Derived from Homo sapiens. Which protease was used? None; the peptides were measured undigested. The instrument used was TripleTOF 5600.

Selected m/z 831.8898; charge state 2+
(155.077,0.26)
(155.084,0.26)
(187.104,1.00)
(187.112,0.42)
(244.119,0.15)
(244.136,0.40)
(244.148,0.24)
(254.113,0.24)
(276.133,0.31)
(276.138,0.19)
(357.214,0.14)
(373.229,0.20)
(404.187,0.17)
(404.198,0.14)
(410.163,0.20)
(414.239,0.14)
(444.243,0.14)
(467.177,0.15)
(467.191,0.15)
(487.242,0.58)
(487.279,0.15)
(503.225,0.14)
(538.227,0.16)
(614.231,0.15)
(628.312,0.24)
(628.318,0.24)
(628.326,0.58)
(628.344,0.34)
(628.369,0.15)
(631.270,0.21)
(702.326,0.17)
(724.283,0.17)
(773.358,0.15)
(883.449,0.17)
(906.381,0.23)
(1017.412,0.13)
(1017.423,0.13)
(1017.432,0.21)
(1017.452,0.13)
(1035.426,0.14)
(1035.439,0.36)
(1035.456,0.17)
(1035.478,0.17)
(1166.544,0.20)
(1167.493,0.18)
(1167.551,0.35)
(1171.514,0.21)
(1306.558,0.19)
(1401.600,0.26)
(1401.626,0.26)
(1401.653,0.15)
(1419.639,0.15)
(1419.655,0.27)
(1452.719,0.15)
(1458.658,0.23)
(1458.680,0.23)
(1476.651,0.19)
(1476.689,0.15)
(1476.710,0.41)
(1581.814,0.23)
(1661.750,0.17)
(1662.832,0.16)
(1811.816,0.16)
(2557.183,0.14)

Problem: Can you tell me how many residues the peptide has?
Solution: Peptide length = 17 residues.

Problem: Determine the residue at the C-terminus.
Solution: Alanine, symbol A.

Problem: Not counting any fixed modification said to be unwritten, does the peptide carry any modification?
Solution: Modifications to report: none.

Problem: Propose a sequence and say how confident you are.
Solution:
  FQQSGTAADEPSSLGPA (near certain)

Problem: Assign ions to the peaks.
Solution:
187.104: y2
244.136: y3
357.214: y4
444.243: y5
628.326: y7
276.133: b2
404.198: b3
906.381: b9
1035.439: b10
1306.558: b13
1419.639: b14
1476.651: b15
631.270: b6-H2O
702.326: b7-H2O
773.358: b8-H2O
1017.423: b10-H2O
1401.626: b14-H2O
1458.658: b15-H2O

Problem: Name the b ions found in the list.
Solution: b2, b3, b9, b10, b13, b14 and b15.

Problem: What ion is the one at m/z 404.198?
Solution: Assignment for m/z 404.198: b3, i.e. the first 3 residues (FQQ), charge 1+.

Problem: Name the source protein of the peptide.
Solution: Peroxisomal membrane protein PEX14 (PEX14, O75381), residues 67 to 83.